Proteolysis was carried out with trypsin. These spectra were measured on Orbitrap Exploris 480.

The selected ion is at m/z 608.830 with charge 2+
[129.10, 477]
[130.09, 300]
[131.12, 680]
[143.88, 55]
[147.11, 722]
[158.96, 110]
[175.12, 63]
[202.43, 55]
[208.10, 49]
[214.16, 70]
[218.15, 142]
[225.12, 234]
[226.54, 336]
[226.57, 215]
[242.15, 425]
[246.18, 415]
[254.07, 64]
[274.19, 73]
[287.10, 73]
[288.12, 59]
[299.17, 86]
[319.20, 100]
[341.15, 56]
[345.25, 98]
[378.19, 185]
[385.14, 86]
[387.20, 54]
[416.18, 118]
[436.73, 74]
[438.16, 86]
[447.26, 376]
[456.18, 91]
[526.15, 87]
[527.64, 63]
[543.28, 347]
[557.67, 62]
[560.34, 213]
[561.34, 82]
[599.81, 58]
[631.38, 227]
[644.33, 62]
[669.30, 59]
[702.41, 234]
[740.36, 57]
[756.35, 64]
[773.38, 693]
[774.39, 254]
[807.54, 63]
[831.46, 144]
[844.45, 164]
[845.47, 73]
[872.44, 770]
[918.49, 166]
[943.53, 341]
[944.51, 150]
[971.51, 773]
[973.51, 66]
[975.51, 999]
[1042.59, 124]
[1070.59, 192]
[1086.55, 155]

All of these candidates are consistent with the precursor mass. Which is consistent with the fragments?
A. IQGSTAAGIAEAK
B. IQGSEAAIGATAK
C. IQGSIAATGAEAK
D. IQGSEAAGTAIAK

IQGSEAAIGATAK, labeled B.

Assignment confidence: firm, 99%
Marked peaks:
y1 147.11
y2 218.15
y3 319.20
y5 447.26
y6 560.34
y7 631.38
y8 702.41
y9 831.46
y10 918.49
y11 975.51
b2 242.15
b3 299.17
y1-18 129.10
y1-17 130.09
y12-17 1086.55
y12-18^2 543.28
b2-17 225.12
a2 214.16
int SEA 288.12
Another precursor seems to contribute: RGTEVTEVVVK [z=2] - y2 246.18, y3 345.25, b6 644.33, b7 773.38, b8 872.44, b9 971.51, b10 1070.59